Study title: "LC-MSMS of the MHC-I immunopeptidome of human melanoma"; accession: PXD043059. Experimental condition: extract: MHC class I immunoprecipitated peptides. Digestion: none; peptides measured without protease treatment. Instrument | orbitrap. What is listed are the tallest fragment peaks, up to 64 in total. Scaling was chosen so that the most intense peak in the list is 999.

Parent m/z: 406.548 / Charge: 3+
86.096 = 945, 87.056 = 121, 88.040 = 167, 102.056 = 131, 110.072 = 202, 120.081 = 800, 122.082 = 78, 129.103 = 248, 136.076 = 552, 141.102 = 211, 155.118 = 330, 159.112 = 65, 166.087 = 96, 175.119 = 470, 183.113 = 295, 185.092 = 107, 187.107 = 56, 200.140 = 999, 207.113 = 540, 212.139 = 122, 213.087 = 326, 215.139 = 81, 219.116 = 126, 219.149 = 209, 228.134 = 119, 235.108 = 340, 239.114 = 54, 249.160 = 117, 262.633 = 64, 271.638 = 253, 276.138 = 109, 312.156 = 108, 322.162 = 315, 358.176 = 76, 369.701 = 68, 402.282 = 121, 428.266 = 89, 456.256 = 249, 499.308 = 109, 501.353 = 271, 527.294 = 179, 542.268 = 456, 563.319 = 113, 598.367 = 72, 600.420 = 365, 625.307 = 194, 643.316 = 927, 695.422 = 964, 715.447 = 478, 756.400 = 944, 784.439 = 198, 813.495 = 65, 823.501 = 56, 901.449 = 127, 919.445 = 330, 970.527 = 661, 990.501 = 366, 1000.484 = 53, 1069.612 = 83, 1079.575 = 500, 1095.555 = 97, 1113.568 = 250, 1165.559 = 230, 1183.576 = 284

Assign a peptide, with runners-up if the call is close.
#1 NIAYLTHTER: 99%

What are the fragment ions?
ion	m/z
y1	175.12
y4	542.27
y4(2+)	271.64
y5	643.32
y5(2+)	322.16
y6	756.40
y8	990.50
b2	228.13
y4-H2O(2+)	262.63
y5-H2O	625.31
y6-H2O(2+)	369.70
y7-H2O	901.45
a1	87.06
a2	200.14
AY-CO internal	207.11
LT internal	215.14
AY internal	235.11
TH internal	239.11
imm. L/I	86.10
imm. E	102.06
imm. H	110.07
imm. Y	136.08

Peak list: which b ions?
b2.